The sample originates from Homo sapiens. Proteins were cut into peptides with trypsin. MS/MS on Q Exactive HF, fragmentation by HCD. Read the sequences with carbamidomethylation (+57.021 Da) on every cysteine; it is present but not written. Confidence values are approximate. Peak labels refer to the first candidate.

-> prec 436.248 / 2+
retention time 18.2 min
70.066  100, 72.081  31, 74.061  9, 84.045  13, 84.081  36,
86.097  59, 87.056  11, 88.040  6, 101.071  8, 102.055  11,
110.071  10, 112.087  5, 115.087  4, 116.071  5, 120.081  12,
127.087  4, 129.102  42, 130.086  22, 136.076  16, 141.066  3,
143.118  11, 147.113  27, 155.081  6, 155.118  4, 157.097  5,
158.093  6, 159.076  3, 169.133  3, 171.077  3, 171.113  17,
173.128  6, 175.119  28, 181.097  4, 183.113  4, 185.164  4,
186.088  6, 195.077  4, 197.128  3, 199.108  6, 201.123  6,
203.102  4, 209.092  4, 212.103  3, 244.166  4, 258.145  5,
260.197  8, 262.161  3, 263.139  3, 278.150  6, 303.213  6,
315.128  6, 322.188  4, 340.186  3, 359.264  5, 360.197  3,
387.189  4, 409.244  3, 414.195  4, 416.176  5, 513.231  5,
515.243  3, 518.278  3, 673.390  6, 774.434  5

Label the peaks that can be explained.
y1+ +K at 147.113 | y2+ +L at 260.197 | y3+ +V at 359.264 | y6+ +NAE at 673.390 | y7+ +T at 774.434 | b2+ +PT at 199.108 | b5+ +NAE at 513.231 | y1-H2O+ at 129.102 | y1-NH3+ at 130.086 | b2-H2O+ at 181.097 | a2+ at 171.113 | int NA-CO at 158.093 | int NA at 186.088 | int NAE at 315.128 | int NAEV at 414.195 | int TNAE at 416.176 | imm. P at 70.066 | imm. V at 72.081 | imm. T at 74.061 | imm. E-H2O at 84.045 | imm. K-NH3 at 84.081 | imm. L/I at 86.097 | imm. N at 87.056 | imm. E at 102.055

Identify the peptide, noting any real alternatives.
PTNAEVLK (95%)

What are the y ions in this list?
y1, y2, y3, y6 and y7.